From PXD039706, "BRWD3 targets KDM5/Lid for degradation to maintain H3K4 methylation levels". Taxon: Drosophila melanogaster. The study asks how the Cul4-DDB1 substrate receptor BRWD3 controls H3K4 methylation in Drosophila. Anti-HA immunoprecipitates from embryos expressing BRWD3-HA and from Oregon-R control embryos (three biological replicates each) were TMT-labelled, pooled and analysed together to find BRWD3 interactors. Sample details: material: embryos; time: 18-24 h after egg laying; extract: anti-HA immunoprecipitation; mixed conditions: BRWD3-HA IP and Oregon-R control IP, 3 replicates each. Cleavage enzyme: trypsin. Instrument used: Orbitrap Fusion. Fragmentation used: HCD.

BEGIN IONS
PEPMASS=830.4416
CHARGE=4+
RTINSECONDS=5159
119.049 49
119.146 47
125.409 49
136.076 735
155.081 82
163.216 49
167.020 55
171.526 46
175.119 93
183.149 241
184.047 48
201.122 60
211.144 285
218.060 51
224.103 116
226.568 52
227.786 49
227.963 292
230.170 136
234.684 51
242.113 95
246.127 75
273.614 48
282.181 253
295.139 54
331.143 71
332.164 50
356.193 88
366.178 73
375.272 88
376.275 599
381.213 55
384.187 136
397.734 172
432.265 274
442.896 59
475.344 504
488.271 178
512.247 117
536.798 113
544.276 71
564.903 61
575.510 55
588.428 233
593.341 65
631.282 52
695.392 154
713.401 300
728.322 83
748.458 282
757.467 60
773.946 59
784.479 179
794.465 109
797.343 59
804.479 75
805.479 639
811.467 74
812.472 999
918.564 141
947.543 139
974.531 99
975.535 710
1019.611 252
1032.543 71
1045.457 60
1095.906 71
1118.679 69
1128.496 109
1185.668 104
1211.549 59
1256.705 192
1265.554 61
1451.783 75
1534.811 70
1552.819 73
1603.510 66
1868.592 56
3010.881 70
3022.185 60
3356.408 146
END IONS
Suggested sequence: (tmt)-TTPPSVYPLAPGSAAQTNSMVTLGC(cam)LVK(tmt) 90%
Formula: C141[13C]8H246N34[15N]2O44S2 | Bonds covered: 14 of 27 | Measured neutral mass: 3317.737 Da
Fragment matches: 812.472 (b6), 136.076 (Imm-Y), 975.535 (b7), 805.479 (y5), 376.275 (y1), 475.344 (y2), 713.401 (b5), 211.144 (int(PL)), 748.458 (y4), 432.265 (b2), 282.181 (int(PLA)), 1019.611 (y7), 183.149 (int(PL-CO)), 588.428 (y3), 1256.705 (b10), 784.479 (a6), 695.392 (b5-H2O), 918.564 (y6), 947.543 (a7), 384.187 (int(PGSAA)), 230.170 (whole tag), 512.247 (int(PGSAAQ)), 224.103 (int(PGS-H2O)), 794.465 (b6-H2O), 1185.668 (b9), 242.113 (int(PGS)), 155.081 (int(PG)), 331.143 (int(LGC(cam))), 544.276 (int(PPSVY)), 1534.811 (y12-NH3), 1118.679 (y8), 201.122 (int(VT)), 381.213 (int(PPSV)), 218.060 (int(GC(cam))), 332.164 (int(MVT))